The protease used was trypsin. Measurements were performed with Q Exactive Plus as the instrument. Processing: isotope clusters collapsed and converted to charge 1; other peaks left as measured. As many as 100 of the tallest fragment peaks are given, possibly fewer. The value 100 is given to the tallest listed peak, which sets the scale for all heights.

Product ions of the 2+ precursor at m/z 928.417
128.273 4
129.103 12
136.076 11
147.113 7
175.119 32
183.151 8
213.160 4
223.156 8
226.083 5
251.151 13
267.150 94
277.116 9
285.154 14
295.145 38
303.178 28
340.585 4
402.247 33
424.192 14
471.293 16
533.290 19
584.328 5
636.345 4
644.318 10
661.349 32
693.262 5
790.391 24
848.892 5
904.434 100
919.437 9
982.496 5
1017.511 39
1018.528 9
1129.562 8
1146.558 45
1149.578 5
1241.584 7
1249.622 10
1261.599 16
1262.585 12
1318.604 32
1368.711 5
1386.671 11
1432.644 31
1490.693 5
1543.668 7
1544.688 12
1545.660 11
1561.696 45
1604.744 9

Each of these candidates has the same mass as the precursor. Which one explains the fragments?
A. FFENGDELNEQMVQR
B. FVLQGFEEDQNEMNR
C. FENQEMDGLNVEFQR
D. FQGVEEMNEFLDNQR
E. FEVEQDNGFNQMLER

Choose A, FFENGDELNEQMVQR. A count of matched b and y ions gives 15 for A, 1 for B, 4 for C, 2 for D and 3 for E.

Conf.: firm, 99%
Fragment assignments:
904.434: y7
267.150: a2
1561.696: y13
1146.558: y9
1017.511: y8
295.145: b2
402.247: y3
661.349: y5
175.119: y1
1318.604: y11
1432.644: y12
303.178: y2
790.391: y6
533.290: y4
1261.599: y10
424.192: b3
1544.688: y13-NH3
1262.585: y10 iso1
644.318: y5-NH3
1018.528: y8 iso1
277.116: int. FE
1543.668: y13-H2O
693.262: b6-NH3